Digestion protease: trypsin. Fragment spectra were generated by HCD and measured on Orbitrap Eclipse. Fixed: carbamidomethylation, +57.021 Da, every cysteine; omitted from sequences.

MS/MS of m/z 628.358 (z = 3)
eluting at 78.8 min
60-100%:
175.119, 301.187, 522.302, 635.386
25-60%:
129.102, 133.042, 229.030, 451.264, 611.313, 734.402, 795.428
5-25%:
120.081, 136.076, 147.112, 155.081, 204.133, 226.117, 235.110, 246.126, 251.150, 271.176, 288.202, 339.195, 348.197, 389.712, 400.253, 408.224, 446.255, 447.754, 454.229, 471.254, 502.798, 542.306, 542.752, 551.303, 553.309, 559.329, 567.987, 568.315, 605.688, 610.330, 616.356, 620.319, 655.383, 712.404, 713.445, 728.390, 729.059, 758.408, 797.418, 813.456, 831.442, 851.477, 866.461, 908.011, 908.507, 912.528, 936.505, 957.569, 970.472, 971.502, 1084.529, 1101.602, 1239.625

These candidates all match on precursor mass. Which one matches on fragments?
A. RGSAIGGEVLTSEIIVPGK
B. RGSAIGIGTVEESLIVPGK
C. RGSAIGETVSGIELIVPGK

The answer is RGSAIGIGTVEESLIVPGK, option B. Matched b and y fragment ions: 5 for A, 10 for B and 5 for C.

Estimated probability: 0.99
Explained peaks: 129.10 y1-H2O, 147.11 y1, 204.13 y2, 301.19 y3, 348.20 b8-NH3++, 400.25 y4, 447.75 b10-H2O++, 542.31 b6, 620.32 b13-H2O++, 655.38 b7, 712.40 b8, 713.45 y7, 813.46 b9, 912.53 b10, 1239.63 b13-H2O